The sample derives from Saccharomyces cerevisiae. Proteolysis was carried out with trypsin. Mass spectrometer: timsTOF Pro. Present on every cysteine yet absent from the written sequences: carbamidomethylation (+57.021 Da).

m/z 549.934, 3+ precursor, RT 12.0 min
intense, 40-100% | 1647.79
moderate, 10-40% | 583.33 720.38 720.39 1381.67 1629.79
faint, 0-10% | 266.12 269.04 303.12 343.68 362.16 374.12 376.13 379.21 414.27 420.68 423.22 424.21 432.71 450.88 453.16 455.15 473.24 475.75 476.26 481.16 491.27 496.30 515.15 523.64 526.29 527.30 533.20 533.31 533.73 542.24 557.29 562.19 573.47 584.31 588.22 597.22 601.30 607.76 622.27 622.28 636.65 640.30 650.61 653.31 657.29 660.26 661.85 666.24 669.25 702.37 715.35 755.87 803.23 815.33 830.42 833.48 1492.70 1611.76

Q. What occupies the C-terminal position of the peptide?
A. R, arginine.

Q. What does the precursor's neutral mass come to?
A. Computed: 1646.780 Da. Method: (m/z − 1.00728) × 3.

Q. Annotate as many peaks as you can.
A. y4 = 496.30 | y5 +S = 583.33 | y6 +H = 720.39 | y9²⁺ +AFL = 526.29 | y13²⁺ = 755.87 | b2 +HQ = 266.12 | b5 +DTD = 597.22 | b7 +AF = 815.33 | y6-H2O = 702.37 | prec = 1647.79 | internal HSH = 362.16

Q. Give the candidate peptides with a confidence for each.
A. HQDTDAFLHSHLAR
How sure: 99%

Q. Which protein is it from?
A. Dolichyl-phosphate-mannose--protein mannosyltransferase 4 (PMT4, P46971), residues 344 to 357.

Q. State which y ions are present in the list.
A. y4, y5, y6, y9 and y13.

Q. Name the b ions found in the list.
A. b2, b5 and b7.

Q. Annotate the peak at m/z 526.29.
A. The annotation at m/z 526.29 is y9²⁺, which stands for the last 9 residues (AFLHSHLAR), charge 2+.